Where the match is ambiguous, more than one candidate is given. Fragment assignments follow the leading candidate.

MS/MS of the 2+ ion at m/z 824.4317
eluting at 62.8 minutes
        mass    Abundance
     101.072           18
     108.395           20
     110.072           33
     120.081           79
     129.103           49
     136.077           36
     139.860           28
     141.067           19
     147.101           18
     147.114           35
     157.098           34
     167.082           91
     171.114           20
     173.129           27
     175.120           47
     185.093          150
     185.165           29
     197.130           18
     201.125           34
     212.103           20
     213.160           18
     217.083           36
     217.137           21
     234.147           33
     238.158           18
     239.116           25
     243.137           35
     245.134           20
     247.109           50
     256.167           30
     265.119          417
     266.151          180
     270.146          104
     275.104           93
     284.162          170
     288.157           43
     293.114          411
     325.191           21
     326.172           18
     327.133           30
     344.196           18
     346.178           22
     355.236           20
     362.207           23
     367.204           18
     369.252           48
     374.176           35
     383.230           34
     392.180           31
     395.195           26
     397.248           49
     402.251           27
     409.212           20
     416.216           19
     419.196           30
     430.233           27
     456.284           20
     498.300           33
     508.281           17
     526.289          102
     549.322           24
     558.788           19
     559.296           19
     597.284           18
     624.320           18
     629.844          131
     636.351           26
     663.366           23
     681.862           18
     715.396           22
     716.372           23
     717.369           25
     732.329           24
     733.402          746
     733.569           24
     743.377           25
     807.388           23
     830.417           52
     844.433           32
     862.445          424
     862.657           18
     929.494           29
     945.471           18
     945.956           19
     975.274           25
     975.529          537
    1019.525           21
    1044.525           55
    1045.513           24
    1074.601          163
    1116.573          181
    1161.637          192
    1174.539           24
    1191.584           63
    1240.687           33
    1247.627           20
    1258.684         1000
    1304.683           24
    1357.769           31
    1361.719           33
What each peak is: y1 at 147.114, y6 at 663.366, y9 at 1019.525, y10 at 1116.573, y10++ at 558.788, y11 at 1247.627, y11++ at 624.320, b2 at 201.125, b3 at 288.157, b7 at 743.377, y1-H2O at 129.103, b3-H2O at 270.146, b4-H2O at 383.230, a2 at 173.129
Best candidate: ISSLMPNLEMASNIK, 0.90
Modifications: none
Error: +7.1 ppm
Matched intensity: 9%
Bond coverage: 8 of 14
Source protein: Required for respiratory growth protein 7, mitochondrial (RRG7, Q08774)
Location: 80-94
Taxon: Saccharomyces cerevisiae
Observed mass: 1646.849 Da
Order not fixed by the main ion series: I1-S2, L8-E9, M10-I14

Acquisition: Sample species: Saccharomyces cerevisiae. Protein digestion was performed with trypsin. Fragmented using HCD.